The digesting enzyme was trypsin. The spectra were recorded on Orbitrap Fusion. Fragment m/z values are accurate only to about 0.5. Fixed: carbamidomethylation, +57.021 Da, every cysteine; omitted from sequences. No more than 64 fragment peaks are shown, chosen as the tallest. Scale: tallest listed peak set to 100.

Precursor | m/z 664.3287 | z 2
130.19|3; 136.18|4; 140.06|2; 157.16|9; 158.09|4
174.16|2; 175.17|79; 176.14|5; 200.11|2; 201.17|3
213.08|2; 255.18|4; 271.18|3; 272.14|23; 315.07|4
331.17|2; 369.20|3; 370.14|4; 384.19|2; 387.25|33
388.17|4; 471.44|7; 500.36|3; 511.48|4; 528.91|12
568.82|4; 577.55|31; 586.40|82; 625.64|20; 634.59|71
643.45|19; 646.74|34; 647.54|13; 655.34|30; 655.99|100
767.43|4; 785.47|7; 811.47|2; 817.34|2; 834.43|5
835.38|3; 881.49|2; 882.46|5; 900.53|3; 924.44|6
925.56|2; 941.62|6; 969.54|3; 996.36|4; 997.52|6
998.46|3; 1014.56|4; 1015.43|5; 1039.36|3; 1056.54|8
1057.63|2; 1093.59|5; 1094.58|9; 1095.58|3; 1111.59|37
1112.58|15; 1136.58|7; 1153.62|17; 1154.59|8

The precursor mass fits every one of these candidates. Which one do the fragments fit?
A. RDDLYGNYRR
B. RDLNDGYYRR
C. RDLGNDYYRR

A, peptide RDDLYGNYRR. Matching b and y ions: 14 for A, 10 for B and 10 for C.

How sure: 0.99
Assignments: 175.17 (y1), 331.17 (y2), 941.62 (y7), 471.44 (y7++), 1056.54 (y8), 528.91 (y8++), 586.40 (y9++), 272.14 (b2), 387.25 (b3), 500.36 (b4), 834.43 (b7), 997.52 (b8), 1153.62 (b9), 157.16 (y1-H2O), 811.47 (y6-NH3), 924.44 (y7-NH3), 255.18 (b2-NH3), 369.20 (b3-H2O), 370.14 (b3-NH3), 817.34 (b7-NH3), 1136.58 (b9-NH3), 969.54 (a8), 577.55 (b9++ or y9-H2O++), 655.34 (parent-H2O++), 136.18 (imm. Y), 388.17 (b3 isotope), 835.38 (b7 isotope), 925.56 (y7-NH3 isotope), 998.46 (b8 isotope), 1057.63 (y8 isotope)